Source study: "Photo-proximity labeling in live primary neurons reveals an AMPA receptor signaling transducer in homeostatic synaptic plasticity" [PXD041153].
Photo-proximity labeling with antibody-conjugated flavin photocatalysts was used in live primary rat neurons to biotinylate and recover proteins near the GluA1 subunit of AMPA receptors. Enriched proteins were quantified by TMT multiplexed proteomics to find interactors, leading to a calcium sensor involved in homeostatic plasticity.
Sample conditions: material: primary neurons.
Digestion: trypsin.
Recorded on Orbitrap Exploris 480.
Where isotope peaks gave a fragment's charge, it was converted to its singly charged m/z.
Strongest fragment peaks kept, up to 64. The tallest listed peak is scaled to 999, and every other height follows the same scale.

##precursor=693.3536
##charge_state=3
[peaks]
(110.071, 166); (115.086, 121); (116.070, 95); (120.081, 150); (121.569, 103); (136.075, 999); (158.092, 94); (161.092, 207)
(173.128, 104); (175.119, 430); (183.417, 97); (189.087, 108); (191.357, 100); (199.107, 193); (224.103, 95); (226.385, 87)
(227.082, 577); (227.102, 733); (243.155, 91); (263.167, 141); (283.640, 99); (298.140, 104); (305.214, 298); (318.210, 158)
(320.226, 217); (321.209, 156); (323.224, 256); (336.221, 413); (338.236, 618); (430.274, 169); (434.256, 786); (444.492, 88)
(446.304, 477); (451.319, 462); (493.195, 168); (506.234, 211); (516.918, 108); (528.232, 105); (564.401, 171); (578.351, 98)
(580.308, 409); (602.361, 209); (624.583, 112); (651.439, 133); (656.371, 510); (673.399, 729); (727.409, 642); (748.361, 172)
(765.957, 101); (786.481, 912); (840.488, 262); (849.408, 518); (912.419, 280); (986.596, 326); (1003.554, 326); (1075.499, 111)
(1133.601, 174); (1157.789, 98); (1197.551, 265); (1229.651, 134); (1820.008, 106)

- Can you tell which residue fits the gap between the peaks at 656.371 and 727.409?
  The spacing comes out at 71.038. That corresponds to alanine (A), residue mass 71.037.

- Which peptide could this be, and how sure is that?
  (+304.21)-EPC(+57.02)GTPEYLAPEVVGR 99%

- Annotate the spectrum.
  136.075 -> immonium Y | 434.256 -> b1 | 727.409 -> y7 | 849.408 -> b5 | 656.371 -> y6 | 175.119 -> y1 | 1003.554 -> y9 | 305.214 -> intact tag | 840.488 -> y8 | 748.361 -> b4 | 430.274 -> y4 | 1229.651 -> y11 | 1075.499 -> b7 | 298.140 -> int(APE) | 158.092 -> y1-NH3

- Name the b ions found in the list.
  b1, b4, b5 and b7.

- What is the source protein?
  CaM kinase-like vesicle-associated protein (Camkv, Q63092), residues 179 to 194.

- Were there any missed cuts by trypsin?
  It has none.

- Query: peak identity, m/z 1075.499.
  m/z 1075.499 is due to b7, that is, the first 7 residues (EPCGTPE), charge 1+.